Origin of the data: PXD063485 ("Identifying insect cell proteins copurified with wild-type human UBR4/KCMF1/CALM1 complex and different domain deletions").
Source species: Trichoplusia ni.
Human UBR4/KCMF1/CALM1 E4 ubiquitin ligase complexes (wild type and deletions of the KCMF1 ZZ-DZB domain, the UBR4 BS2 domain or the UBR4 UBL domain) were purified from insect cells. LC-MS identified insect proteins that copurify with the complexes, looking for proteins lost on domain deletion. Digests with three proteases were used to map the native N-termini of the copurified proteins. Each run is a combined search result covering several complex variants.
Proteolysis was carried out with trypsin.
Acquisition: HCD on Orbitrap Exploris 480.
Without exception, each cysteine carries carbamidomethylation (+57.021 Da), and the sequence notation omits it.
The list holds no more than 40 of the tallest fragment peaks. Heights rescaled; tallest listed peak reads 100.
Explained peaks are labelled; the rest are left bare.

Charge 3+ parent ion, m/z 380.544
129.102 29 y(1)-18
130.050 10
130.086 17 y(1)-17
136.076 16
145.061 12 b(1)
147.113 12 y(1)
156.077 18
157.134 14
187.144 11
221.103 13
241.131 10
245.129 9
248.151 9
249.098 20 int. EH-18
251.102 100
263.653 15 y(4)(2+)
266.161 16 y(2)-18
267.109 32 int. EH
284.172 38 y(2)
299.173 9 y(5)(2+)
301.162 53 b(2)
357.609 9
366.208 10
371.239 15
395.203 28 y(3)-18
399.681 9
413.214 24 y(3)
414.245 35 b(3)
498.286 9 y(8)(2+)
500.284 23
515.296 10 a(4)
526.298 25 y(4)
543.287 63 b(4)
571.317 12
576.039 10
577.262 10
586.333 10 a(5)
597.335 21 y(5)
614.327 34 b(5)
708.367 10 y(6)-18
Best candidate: (carb)-TRLEALEHK
Chance of being right: 90%
Mods: carbamylation on the N-terminus; Intensity explained: 63%; Bond coverage: 8 of 8; From protein: Enhancer of mRNA-decapping protein 4 isoform X1 (LOC113501101, A0A7E5WB31); Protein positions: 926-934; Precursor neutral mass: 1138.610 Da